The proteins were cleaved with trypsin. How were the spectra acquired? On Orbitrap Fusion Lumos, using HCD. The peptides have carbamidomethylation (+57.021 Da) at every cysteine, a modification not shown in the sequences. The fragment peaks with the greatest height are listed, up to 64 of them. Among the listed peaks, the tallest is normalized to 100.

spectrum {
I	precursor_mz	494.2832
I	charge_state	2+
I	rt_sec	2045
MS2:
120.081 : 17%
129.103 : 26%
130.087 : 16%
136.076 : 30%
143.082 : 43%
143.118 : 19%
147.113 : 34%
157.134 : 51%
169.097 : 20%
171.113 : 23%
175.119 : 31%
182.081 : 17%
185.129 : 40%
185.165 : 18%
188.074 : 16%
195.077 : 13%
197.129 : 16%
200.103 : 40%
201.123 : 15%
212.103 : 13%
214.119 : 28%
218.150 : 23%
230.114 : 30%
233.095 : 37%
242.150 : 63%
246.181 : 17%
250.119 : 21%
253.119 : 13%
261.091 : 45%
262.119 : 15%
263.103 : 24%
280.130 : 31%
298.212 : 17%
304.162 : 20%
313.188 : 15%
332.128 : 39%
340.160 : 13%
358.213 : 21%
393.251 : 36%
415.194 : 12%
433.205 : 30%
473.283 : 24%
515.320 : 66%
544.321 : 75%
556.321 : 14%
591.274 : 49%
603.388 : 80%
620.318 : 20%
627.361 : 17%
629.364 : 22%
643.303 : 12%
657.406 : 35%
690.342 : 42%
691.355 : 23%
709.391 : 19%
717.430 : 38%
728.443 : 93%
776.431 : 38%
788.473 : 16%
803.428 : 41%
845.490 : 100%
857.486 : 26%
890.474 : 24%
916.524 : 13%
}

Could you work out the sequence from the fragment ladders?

The precursor appears at m/z 494.2832 with charge 2+; its neutral mass is 986.552 Da.

In the y series, reading runs from the C-terminus and begins at water plus a proton (19.018):
y1 147.113: +128.095 = K
y2 246.181: +99.068 = V
y3 393.251: +147.070 = F
y5 603.388: +210.137 = a mass that would fit L/I + P
y6 717.430: +114.042 = N
y7 788.473: +71.043 = A
y8 845.490: +57.017 = G
y9 916.524: +71.034 = A
Remaining mass between the last y ion and MH+: 71.04 = A

b-ion ladder, read starting at the N-terminus, from a single proton (1.007):
b2 143.082: +142.075 = possibly A + A
b3 200.103: +57.021 = G

Result: AAGAN(210.137 Da)FVK, incomplete where a mass is shown.

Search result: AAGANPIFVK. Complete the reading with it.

PI accounts for the 210.137 gap (calc. 210.137).
The peptide's calculated mass is 986.555 Da.

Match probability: 0.99
What each peak is:
845.490  y8
603.388  y5
143.082  b2
200.103  b3
717.430  y6
393.251  y3
147.113  y1
129.103  y1-H2O
358.213  int PIF
120.081  imm F
246.181  y2
130.087  y1-NH3
788.473  y7
916.524  y9
340.160  int GANP